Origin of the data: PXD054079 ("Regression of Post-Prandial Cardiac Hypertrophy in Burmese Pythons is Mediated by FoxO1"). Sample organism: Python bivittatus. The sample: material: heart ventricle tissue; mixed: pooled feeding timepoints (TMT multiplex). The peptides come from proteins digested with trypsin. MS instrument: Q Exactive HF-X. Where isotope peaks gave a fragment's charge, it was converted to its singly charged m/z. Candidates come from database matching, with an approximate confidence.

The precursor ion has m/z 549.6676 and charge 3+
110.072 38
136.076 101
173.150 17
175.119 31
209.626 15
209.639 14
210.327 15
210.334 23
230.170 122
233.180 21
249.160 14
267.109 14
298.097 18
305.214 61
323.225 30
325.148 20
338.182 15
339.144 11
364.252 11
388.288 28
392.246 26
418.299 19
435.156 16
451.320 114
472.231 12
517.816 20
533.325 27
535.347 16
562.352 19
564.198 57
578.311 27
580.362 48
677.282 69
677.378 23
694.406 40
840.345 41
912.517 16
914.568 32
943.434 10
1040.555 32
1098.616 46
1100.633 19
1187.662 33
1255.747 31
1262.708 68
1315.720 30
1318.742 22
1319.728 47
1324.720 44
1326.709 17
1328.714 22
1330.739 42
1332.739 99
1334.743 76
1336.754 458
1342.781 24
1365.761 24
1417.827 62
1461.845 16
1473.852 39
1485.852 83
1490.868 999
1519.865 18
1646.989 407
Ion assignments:
m/z 1646.989: precursor
m/z 451.320: y1
m/z 305.214: whole tag
m/z 580.362: y2
m/z 1255.747: y6
m/z 578.311: b3
m/z 392.246: b1
m/z 562.352: y2-H2O
m/z 535.347: y4^2+
m/z 364.252: a1
ID: (+304.21)-SGEGK(+304.21)EK(+304.21)
Chance of being right: 90%
Modified residues: a TMTpro tag on the N-terminus, a TMTpro tag on K5 and a TMTpro tag on K7 | Formula: C53[13C]21H126N12[15N]6O22 | Monoisotopic mass: 1645.9821 Da | Protein: Histone H1.10-like (LOC103059305, A0A9F2NH63) | Protein's organism: Python bivittatus | Residues the ladder does not order: G2-E3, G4-K5